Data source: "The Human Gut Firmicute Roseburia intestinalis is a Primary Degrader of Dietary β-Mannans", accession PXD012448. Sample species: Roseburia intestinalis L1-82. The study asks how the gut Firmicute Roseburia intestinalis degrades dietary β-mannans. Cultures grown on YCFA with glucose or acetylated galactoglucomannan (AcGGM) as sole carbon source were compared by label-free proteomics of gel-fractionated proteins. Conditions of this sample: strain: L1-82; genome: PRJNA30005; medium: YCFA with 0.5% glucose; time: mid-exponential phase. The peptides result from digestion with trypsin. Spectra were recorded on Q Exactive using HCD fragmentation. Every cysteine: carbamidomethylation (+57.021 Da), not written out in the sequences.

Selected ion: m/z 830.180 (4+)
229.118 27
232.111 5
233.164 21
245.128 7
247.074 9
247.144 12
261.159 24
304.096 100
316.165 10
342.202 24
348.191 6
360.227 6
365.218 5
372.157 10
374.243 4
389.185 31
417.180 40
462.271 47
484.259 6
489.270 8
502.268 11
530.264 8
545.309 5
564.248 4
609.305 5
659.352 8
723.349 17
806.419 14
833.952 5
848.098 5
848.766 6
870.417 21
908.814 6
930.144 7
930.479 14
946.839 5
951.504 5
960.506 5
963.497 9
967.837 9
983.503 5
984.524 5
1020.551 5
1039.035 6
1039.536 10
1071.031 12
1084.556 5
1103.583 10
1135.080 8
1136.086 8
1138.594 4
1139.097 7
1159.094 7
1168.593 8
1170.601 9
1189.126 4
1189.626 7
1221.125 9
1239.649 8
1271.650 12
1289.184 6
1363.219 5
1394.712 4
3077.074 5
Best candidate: GMDIIFVTTAKTDEEARELLTLFNM(ox)PFAK
P(correct): 0.99
Mods: oxidation on M25; Formula: C149H237N35O46S2; Matched intensity: 85%; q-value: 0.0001; From protein: Large ribosomal subunit protein uL5 (rplE, C7GCZ3); Location: 151-179
Peak annotations: 229.12 -> internal DI | 233.16 -> internal IF-CO | 245.13 -> internal PF | 247.07 -> internal MD | 247.14 -> internal FV | 261.16 -> internal IF | 304.10 -> b3 | 316.17 -> internal PFA | 342.20 -> internal DII | 348.19 -> y3-NH3 | 360.23 -> internal IFV | 365.22 -> y3 | 374.24 -> internal IIF | 389.19 -> a4 | 417.18 -> b4 | 462.27 -> y4 | 489.27 -> internal DIIF | 502.27 -> a5 | 530.26 -> b5 | 545.31 -> y5-CH4SO | 609.31 -> y5 | 659.35 -> y6-CH4SO | 723.35 -> y6 | 806.42 -> y7-CH4SO | 833.95 -> y14²⁺ | 848.10 -> y22³⁺ | 870.42 -> y7 | 930.14 -> y24³⁺ | 930.48 -> y24³⁺ 13C | 967.84 -> y25³⁺ | 983.50 -> y8 | 1020.55 -> y9-CH4SO | 1039.04 -> y18-CH4SO²⁺ | 1039.54 -> y18-CH4SO²⁺ 13C | 1071.03 -> y18²⁺ | 1084.56 -> y9 | 1135.08 -> y19²⁺ | 1138.59 -> y20-CH4SO²⁺ | 1139.10 -> y20-CH4SO²⁺ 13C | 1159.09 -> b21-H2O²⁺ | 1170.60 -> y20²⁺ | 1189.13 -> y21-CH4SO²⁺ | 1189.63 -> y21-CH4SO²⁺ 13C | 1221.13 -> y21²⁺ | 1239.65 -> y22-CH4SO²⁺ | 1271.65 -> y22²⁺ | 1394.71 -> y24²⁺